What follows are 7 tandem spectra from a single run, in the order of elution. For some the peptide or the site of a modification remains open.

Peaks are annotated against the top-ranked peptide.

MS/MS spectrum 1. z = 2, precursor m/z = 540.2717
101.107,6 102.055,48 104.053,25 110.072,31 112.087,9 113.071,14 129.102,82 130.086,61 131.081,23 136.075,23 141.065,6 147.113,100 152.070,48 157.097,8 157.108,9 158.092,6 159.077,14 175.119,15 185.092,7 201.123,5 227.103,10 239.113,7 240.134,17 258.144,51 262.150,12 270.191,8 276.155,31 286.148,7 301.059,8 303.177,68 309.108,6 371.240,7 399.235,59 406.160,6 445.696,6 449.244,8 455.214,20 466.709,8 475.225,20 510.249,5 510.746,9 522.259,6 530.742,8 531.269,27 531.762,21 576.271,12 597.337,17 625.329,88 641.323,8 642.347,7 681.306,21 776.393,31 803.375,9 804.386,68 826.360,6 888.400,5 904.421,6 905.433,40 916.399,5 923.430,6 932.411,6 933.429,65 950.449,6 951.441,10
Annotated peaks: no assignments
Proposed peptide: no reliable match
Precursor neutral mass: 1078.529 Da

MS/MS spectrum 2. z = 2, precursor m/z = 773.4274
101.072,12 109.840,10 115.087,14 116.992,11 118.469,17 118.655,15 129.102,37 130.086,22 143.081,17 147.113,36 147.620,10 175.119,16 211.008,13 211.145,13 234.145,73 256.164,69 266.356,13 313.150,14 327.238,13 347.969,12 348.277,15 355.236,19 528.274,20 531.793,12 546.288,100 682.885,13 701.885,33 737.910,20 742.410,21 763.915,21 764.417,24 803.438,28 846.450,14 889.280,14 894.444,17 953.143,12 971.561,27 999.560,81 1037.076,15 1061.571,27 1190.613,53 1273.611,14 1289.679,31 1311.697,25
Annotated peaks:
- 147.113: y1
- 234.145: y2
- 546.288: y5
- 742.410: y7
- 1061.571: y9
- 1190.613: y10
- 1289.679: y11
- 701.885: y12++
- 143.081: b2
- 256.164: b3
- 355.236: b4
- 803.438: b7
- 999.560: b9
- 1311.697: b12
- 129.102: y1-H2O
- 130.086: y1-NH3
- 528.274: y5-H2O
- 115.087: a2
- 327.238: a4
- 971.561: a9
- 763.915: prec-H2O++
- 764.417: prec-NH3++
- 313.150: internal-PSQ
- 101.072: immonium Q
Proposed peptide: AALVEYRPVPSQSK via the M+1 peak (confidence 99%)
Modifications: none; Elemental formula: C69H113N19O21; Intensity explained: 75%; Precursor neutral mass: 1544.840 Da (M+1 peak)

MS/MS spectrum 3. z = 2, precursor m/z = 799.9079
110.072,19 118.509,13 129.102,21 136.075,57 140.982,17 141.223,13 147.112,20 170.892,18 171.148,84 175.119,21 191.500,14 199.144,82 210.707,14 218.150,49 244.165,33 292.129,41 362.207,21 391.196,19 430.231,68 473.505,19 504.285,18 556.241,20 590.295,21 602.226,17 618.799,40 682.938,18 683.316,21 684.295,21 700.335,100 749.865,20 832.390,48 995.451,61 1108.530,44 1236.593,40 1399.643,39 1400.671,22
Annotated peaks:
- 147.112: y1
- 218.150: y2
- 430.231: y4
- 832.390: y7
- 995.451: y8
- 1108.530: y9
- 590.295: y10++
- 1236.593: y11
- 618.799: y11++
- 1399.643: y12
- 700.335: y12++
- 749.865: y13++
- 199.144: b2
- 362.207: b3
- 129.102: y1-H2O
- 171.148: a2
- 292.129: internal-YGA
- 391.196: internal-VYGA
- 136.075: immonium Y
Proposed peptide: VVYGALYC(+57.02)NKPDAK via the M+1 peak (confidence 99%)
Modifications: carbamidomethylation on C8; Elemental formula: C72H112N18O21S; Intensity explained: 73%; Precursor neutral mass: 1597.801 Da (M+1 peak)

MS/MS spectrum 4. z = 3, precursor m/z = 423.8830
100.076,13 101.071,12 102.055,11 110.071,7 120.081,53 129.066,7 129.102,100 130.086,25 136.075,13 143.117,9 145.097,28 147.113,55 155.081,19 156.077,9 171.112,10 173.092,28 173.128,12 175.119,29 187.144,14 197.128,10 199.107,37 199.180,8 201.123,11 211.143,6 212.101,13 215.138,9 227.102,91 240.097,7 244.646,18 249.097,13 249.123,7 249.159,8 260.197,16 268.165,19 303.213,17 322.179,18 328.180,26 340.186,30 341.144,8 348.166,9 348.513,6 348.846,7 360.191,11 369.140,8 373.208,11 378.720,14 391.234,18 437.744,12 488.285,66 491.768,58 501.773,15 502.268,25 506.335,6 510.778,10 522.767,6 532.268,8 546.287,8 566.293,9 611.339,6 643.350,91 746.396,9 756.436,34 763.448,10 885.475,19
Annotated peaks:
- 147.113: y1
- 391.234: y3
- 488.285: y4
- 244.646: y4++
- 763.448: y6
- 510.778: y8++
- 129.102: y1-H2O
- 130.086: y1-NH3
- 437.744: y7-H2O++
- 501.773: y8-H2O++
- 502.268: y8-NH3++
- 101.071: immonium Q
- 102.055: immonium E
- 120.081: immonium F
Proposed peptide: M(+15.99)TQEFKPPFK via the M+1 peak (confidence 99%)
Modifications: oxidation on M1; Elemental formula: C59H89N13O16S; Intensity explained: 33%; From protein: MHD domain-containing protein (AXG93_1962s1760, A0A176WE10); Precursor neutral mass: 1268.627 Da (M+1 peak)

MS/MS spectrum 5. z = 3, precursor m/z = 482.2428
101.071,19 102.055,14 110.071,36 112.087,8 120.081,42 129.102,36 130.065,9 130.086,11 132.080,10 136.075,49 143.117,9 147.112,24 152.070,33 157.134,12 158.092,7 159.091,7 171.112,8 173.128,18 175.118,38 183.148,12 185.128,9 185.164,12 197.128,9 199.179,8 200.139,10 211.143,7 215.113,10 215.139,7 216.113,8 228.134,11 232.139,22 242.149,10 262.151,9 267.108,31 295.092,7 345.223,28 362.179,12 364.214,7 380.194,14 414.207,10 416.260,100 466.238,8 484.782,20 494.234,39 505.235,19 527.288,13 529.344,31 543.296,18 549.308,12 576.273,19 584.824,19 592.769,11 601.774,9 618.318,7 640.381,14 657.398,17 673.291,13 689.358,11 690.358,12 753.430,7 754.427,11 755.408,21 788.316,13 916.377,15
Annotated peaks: no assignments
Proposed peptide: no confident match
Precursor neutral mass: 1443.707 Da

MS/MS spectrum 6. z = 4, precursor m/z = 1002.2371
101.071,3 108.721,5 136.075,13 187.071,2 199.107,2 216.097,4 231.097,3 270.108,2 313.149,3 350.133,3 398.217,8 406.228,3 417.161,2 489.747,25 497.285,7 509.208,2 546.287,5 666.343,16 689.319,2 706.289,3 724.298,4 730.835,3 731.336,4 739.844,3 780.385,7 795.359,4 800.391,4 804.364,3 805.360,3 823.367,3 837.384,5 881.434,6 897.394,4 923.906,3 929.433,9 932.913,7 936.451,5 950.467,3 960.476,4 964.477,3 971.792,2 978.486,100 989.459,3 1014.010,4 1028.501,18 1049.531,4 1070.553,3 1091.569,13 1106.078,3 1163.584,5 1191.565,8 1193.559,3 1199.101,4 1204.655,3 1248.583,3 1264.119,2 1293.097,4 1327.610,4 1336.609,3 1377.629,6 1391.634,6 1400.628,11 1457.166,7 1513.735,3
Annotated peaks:
- 406.228: y4
- 666.343: y6
- 780.385: y7
- 881.434: y8
- 978.486: y9
- 489.747: y9++
- 1091.569: y10
- 546.287: y10++
- 1204.655: y11
- 964.477: y18++
- 1014.010: y19++
- 1070.553: y20++
- 1106.078: y21++
- 1163.584: y22++
- 1199.101: y23++
- 398.217: b3
- 497.285: b4
- 800.391: b7
- 929.433: b8
- 1028.501: b9
- 1191.565: b10
- 1248.583: b11
- 1377.629: b12
- 689.319: b12++
- 739.844: b13++
- 804.364: b14++
- 897.394: b16++
- 932.913: b17++
- 989.459: b18++
- 1293.097: b24++
- 1336.609: b25++
- 1400.628: b26++
- 1457.166: b27++
- 971.792: b27+++
- 960.476: y9-H2O
- 730.835: b13-H2O++
- 795.359: b14-H2O++
- 923.906: b17-H2O++
- 1327.610: b25-H2O++
- 1391.634: b26-H2O++
- 187.071: internal-GE
- 199.107: internal-PT
- 216.097: internal-SQ
- 231.097: internal-ET
- 313.149: internal-PTN
- 350.133: internal-YGE
- 417.161: internal-GETE
- 101.071: immonium Q
- 136.075: immonium Y
- 731.336: b13-H2O++ isotope
Proposed peptide: FIHVSTDEVYGETEADAIVGNHEASQLLPTNPYSATK via the M+2 peak (confidence 99%)
Modifications: none; Elemental formula: C176H267N45O62; Intensity explained: 88%; From protein: UDP-glucose 4,6-dehydratase (AXG93_4666s1170, A0A176W4M3); Precursor neutral mass: 4004.919 Da (M+2 peak)

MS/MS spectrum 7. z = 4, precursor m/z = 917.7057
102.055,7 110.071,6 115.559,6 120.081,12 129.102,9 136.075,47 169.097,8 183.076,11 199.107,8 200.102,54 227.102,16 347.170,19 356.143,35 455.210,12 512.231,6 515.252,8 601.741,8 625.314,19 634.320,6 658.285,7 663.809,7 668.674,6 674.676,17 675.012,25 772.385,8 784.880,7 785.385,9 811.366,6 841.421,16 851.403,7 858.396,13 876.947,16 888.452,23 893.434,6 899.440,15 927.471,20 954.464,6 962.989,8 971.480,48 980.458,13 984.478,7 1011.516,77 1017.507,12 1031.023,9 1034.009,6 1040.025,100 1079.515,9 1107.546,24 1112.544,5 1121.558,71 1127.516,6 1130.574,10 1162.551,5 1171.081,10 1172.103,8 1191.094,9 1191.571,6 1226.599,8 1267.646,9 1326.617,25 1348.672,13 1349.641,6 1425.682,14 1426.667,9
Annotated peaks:
- 515.252: y5
- 888.452: y8
- 1130.574: y10
- 1267.646: y11
- 634.320: y11++
- 784.880: y14++
- 841.421: y15++
- 876.947: y16++
- 927.471: y17++
- 962.989: y18++
- 1011.516: y19++
- 674.676: y19+++
- 1040.025: y20++
- 1121.558: y21++
- 1171.081: y22++
- 899.440: y25+++
- 1107.546: y31+++
- 200.102: b2
- 347.170: b3
- 858.396: b8
- 971.480: b9
- 1326.617: b12
- 1425.682: b13
- 129.102: y1-H2O
- 625.314: y11-H2O++
- 1031.023: y20-H2O++
- 1112.544: y21-H2O++
- 1226.599: y23-H2O++
- 183.076: b2-NH3
- 169.097: internal-PA
- 199.107: internal-PT
- 227.102: internal-PE
- 356.143: internal-PEE
- 455.210: internal-PEEV
- 512.231: internal-PPTSE
- 102.055: immonium E
- 110.071: immonium H
- 120.081: immonium F
- 136.075: immonium Y
- 675.012: y19+++ isotope
- 785.385: y14++ isotope
Proposed peptide: AQFPPTSELPEEVYGPATALTAEHIEPYLSSHGK via the M+1 peak (confidence 99%)
Modifications: none; Elemental formula: C166H248N40O54; Intensity explained: 83%; From protein: Lipoxygenase (AXG93_2381s1250, A0A176VNA9); Precursor neutral mass: 3666.794 Da (M+1 peak)

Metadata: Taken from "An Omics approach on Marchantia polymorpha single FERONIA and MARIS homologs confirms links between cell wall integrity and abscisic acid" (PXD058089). The sample was obtained from Marchantia polymorpha. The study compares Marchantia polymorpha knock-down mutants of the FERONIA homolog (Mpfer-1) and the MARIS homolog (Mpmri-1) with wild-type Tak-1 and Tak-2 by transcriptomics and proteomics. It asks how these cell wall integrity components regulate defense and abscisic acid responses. Conditions of this sample: run type: fraction series; material: thallus with rhizoids; pooled conditions: Tak-1, Tak-2, Mpfer-1, Mpmri-1; extract: strong cation exchange fractionation; fraction: SCX fraction 8. enzyme=trypsin. Acquisition details: instrument Q Exactive Plus, fragmentation HCD.